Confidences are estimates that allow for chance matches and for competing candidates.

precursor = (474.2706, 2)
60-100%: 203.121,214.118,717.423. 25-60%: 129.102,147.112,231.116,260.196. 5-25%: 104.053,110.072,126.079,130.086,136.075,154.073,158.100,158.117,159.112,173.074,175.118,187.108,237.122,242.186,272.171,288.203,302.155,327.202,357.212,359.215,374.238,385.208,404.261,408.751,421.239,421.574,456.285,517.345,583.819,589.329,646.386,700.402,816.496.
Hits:
- MVAELTRK (almost certain, 99%)
Mods: none
Elemental formula: C40H74N12O12S
Explained intensity: 53%
Protein match: Sperm-associated microtubule inner protein 4 (SPMIP4, Q8N865)
Protein positions: 303-310
Taxon: Homo sapiens
Neutral mass: 946.527 Da
Stretches of unproven order: T6-R7
Assignments: 104.053 is M immonium; 129.102 is y1-H2O; 130.086 is y1-NH3; 147.112 is y1; 203.121 is a2; 231.116 is b2; 302.155 is b3; 359.215 is y6 2+; 404.261 is y3; 408.751 is y7 2+; 517.345 is y4; 646.386 is y5; 700.402 is y6-NH3; 717.423 is y6; 816.496 is y7

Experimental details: Taxon: Homo sapiens. The sample: material: ejaculated spermatozoa. Cleaved with trypsin. Fragmentation used: HCD.